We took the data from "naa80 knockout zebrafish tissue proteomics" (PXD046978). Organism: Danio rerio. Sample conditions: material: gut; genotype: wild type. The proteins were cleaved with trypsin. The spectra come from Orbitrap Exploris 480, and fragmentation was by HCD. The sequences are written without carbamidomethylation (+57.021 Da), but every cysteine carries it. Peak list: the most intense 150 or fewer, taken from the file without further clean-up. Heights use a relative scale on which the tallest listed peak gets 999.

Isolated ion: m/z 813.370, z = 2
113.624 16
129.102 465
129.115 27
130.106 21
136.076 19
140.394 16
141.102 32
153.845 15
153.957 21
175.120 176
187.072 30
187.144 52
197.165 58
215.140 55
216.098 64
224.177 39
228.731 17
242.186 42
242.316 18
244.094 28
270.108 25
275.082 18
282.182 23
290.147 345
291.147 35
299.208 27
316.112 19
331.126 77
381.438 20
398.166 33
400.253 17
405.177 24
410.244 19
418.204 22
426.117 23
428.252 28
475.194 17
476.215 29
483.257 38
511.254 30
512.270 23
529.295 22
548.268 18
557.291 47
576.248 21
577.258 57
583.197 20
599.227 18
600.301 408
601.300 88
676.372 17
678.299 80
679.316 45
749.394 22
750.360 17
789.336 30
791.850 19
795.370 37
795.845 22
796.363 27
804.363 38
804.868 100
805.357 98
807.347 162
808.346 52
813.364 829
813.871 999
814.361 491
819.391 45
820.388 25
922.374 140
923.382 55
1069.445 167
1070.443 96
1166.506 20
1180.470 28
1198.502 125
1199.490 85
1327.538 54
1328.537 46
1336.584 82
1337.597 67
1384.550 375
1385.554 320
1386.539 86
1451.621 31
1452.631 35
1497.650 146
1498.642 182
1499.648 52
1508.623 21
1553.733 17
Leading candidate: KLGEEFDETTADDR (prob. 0.99)
Modified residues: none | Formula: C67H104N18O29 | Residues whose order the peaks leave open: none
Peak annotations:
| m/z | ion |
|---|---|
| 1384.550 | y12 |
| 290.147 | y2 |
| 1385.554 | y12 iso1 |
| 1498.642 | y13 iso1 |
| 175.120 | y1 |
| 1069.445 | y9 |
| 807.347 | y7 |
| 1497.650 | y13 |
| 922.374 | y8 |
| 1198.502 | y10 |
| 804.868 | precursor-17^2 |
| 1070.443 | y9 iso1 |
| 1336.584 | b12 |
| 678.299 | y6 |
| 1337.597 | b12 iso1 |
| 577.258 | y5 |
| 923.382 | y8 iso1 |
| 1327.538 | y11 |
| 1499.648 | y13 iso2 |
| 808.346 | y7 iso1 |
| 557.291 | b5 |
| 1328.537 | y11 iso1 |
| 819.391 | b7 |
| 242.186 | b2 |
| 224.177 | b2-18 |
| 804.363 | precursor-18^2 |
| 1452.631 | b13 iso1 |
| 291.147 | y2 iso1 |
| 1451.621 | b13 |
| 789.336 | y7-18 |
| 187.072 | int(GE) |
| 476.215 | y4 |
| 428.252 | b4 |
| 1180.470 | y10-18 |
| 129.115 | immonium R |
| 299.208 | b3 |
| 820.388 | b7 iso1 |
| 405.177 | y3 |
| 282.182 | b3-17 |
| 529.295 | a5 |
| 410.244 | b4-18 |
| 400.253 | a4 |